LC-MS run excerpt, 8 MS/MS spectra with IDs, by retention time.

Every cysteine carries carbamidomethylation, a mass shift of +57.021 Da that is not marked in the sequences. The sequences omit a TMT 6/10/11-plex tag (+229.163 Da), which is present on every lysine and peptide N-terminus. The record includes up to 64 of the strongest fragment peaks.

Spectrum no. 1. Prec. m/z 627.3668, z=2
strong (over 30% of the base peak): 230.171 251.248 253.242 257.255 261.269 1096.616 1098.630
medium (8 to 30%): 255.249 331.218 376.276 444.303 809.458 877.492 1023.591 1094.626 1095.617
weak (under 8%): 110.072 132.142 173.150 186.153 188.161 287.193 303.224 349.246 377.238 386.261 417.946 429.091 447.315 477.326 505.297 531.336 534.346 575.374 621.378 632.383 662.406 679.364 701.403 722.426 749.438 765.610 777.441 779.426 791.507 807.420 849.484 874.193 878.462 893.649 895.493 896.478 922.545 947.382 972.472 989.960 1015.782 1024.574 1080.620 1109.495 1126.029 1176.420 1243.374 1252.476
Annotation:
* 376.276 = y1 +K
* 447.315 = y2 +A
* 575.374 = y3 +Q
* 662.406 = y4 +S
* 749.438 = y5 +S
* 877.492 = y6 +Q
* 377.238 = b1 +F
* 505.297 = b2 +Q
* 679.364 = b4 +SS
* 807.420 = b5 +Q
* 878.462 = b6 +A
* 349.246 = a1
* 779.426 = a5
* 230.171 = whole tag
Leading candidate: FQSSQAK (prob. 90%)

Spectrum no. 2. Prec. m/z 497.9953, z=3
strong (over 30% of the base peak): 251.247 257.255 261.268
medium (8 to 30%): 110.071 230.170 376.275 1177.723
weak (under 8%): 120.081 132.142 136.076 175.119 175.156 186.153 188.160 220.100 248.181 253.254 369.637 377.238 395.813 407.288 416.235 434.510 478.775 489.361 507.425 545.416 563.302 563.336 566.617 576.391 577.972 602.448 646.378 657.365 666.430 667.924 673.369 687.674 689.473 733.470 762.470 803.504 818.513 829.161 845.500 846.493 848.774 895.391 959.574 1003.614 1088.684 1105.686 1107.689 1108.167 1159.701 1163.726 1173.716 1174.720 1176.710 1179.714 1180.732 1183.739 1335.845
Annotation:
* 376.275 = y1 +K
* 489.361 = y2 +L
* 576.391 = y3 +S
* 689.473 = y4 +L
* 818.513 = y5 +E
* 803.504 = b3 +SKE
* 1003.614 = b5 +LS
* 230.170 = whole tag
Leading candidate: SKELSLK (prob. 90%)

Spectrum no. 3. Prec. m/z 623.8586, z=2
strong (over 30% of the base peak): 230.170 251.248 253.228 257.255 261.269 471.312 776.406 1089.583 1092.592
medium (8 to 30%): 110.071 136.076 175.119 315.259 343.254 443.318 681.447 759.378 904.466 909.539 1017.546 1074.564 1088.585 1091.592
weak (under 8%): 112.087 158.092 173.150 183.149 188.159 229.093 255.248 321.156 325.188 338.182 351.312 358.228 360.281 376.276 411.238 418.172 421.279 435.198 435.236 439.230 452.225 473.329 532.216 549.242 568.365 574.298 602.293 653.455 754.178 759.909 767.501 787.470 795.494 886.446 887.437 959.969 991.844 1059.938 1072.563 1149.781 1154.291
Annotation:
* 175.119 = y1 +R
* 338.182 = y2 +Y
* 452.225 = y3 +N
* 776.406 = y6 +PLN
* 904.466 = y7 +Q
* 343.254 = b1 +L
* 471.312 = b2 +Q
* 568.365 = b3 +P
* 681.447 = b4 +L
* 795.494 = b5 +N
* 909.539 = b6 +N
* 158.092 = y1-NH3
* 321.156 = y2-NH3
* 435.198 = y3-NH3
* 549.242 = y4-NH3
* 759.378 = y6-NH3
* 887.437 = y7-NH3
* 315.259 = a1
* 443.318 = a2
* 653.455 = a4
* 767.501 = a5
* 325.188 = internal PLN
* 439.230 = internal PLNN
* 602.293 = internal PLNNY
* 112.087 = immonium R-NH3
* 136.076 = immonium Y
* 230.170 = whole tag
Leading candidate: LQPLNNYR (prob. 99%)

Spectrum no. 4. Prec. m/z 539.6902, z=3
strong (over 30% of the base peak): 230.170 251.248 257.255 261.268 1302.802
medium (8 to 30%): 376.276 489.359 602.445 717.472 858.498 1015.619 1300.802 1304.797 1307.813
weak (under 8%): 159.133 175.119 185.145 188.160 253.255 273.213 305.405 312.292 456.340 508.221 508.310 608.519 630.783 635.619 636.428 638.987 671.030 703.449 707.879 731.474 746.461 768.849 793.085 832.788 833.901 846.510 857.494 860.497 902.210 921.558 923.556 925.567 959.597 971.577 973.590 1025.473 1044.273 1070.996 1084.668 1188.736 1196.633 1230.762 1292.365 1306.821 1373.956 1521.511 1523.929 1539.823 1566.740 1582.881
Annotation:
* 376.276 = y1 +K
* 489.359 = y2 +L
* 602.445 = y3 +L
* 717.472 = y4 +D
* 846.510 = y5 +E
* 959.597 = y6 +L
* 1015.619 = b5
* 508.310 = b5^2
* 273.213 = a1
* 230.170 = whole tag
Leading candidate: AKLEDLLK (prob. 90%)

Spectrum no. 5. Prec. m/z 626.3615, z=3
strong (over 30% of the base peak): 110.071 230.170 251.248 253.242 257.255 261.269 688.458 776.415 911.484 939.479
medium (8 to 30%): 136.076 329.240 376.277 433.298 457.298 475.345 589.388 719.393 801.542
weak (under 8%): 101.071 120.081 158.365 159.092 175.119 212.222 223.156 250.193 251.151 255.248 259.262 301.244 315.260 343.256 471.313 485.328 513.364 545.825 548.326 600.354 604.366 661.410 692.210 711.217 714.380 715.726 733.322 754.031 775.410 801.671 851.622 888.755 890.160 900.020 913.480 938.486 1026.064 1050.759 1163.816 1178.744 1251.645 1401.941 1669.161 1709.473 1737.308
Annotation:
* 376.277 = y1 +K
* 475.345 = y2 +V
* 589.388 = y3 +N
* 688.458 = y4 +V
* 801.542 = y5 +L
* 329.240 = b1 +V
* 457.298 = b2 +Q
* 604.366 = b3 +F
* 719.393 = b4 +D
* 776.415 = b5 +G
* 939.479 = b6 +Y
* 301.244 = a1
* 911.484 = a6
* 223.156 = internal HL-CO
* 251.151 = internal HL
* 101.071 = immonium Q
* 110.071 = immonium H
* 120.081 = immonium F
* 136.076 = immonium Y
* 230.170 = whole tag
Leading candidate: VQFDGYHLVNVK (prob. 99%)

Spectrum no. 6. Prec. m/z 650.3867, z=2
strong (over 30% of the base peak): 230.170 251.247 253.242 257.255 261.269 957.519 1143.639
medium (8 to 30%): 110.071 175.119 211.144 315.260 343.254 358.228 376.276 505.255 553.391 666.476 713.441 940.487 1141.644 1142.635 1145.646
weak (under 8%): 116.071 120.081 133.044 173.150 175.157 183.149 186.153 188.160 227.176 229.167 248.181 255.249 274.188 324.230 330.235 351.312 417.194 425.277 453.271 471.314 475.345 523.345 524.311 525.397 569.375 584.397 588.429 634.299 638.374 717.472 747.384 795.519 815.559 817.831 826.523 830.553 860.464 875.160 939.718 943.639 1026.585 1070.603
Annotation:
* 175.119 = y1 +R
* 274.188 = y2 +V
* 505.255 = y4 +AC
* 634.299 = y5 +E
* 747.384 = y6 +I
* 860.464 = y7 +L
* 957.519 = y8 +P
* 343.254 = b1 +L
* 553.391 = b3 +PL
* 666.476 = b4 +I
* 795.519 = b5 +E
* 1026.585 = b7 +AC
* 417.194 = y3-NH3
* 940.487 = y8-NH3
* 315.260 = a1
* 525.397 = a3
* 324.230 = internal PLI
* 453.271 = internal PLIE
* 524.311 = internal PLIEA
* 133.044 = immonium C(cam)
* 230.170 = whole tag
Leading candidate: LPLIEACVR (prob. 99%)
Probably mixed in: QLLEIVK/2 at m/z 650.93, with y1 376.276, b2 471.314, y2 475.345, b3 584.397, y3 588.429, b4 713.441, y4 717.472, b5 826.523, y5 830.553, y6 943.639

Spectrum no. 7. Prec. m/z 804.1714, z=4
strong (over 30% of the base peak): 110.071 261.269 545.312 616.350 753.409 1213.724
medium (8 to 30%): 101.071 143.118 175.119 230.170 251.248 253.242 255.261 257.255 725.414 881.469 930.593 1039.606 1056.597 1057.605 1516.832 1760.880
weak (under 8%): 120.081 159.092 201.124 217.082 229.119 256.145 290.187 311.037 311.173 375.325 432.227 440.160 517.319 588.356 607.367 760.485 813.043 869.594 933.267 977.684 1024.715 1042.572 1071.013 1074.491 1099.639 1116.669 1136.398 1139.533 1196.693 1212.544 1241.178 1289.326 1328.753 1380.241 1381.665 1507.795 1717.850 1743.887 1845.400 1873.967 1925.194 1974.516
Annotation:
* 175.119 = y1 +R
* 760.485 = y4 +KVE
* 930.593 = y6 +GI
* 1116.669 = y7 +W
* 1213.724 = y8 +P
* 607.367 = y8^2
* 1328.753 = y9 +D
* 1516.832 = y11 +ST
* 1760.880 = y13 +DE
* 1873.967 = y14 +L
* 432.227 = b2 +DS
* 545.312 = b3 +I
* 616.350 = b4 +A
* 753.409 = b5 +H
* 881.469 = b6 +Q
* 1099.639 = y7-NH3
* 1196.693 = y8-NH3
* 1743.887 = y13-NH3
* 517.319 = a3
* 588.356 = a4
* 725.414 = a5
* 201.124 = internal SI
* 217.082 = internal ES
* 229.119 = internal LD
* 101.071 = immonium Q
* 110.071 = immonium H
* 159.092 = immonium W
* 230.170 = whole tag
Leading candidate: DSIAHQMQSILDESTDPWGIKVER (prob. 99%)

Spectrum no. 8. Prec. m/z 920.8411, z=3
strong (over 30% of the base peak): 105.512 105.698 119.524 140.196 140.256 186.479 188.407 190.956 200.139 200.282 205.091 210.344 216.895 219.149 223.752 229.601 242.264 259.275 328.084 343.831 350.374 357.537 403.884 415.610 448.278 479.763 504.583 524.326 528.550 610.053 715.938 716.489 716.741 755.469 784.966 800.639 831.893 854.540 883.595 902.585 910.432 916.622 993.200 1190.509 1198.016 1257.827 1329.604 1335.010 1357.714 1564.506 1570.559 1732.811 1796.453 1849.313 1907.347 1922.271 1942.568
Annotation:
* 716.489 = y4
* 902.585 = y6 +SV
* 448.278 = b2 +FA
* 755.469 = b5 +PPL
* 854.540 = b6 +V
* 1357.714 = b10
Leading candidate: FAPPLVMNEEQLMESVNIIK (prob. 90%)

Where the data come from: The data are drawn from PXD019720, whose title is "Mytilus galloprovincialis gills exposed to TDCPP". Sample organism: Mytilus galloprovincialis. Experimental condition: run type: fraction series; material: gills; mixed conditions: control, solvent control (acetone) and TDCPP 10 µg/L at 7 and 28 days; extract: high pH reversed-phase peptide fraction; fraction: fraction 6. The proteins underwent trypsin digestion. MS used: LTQ Orbitrap Elite.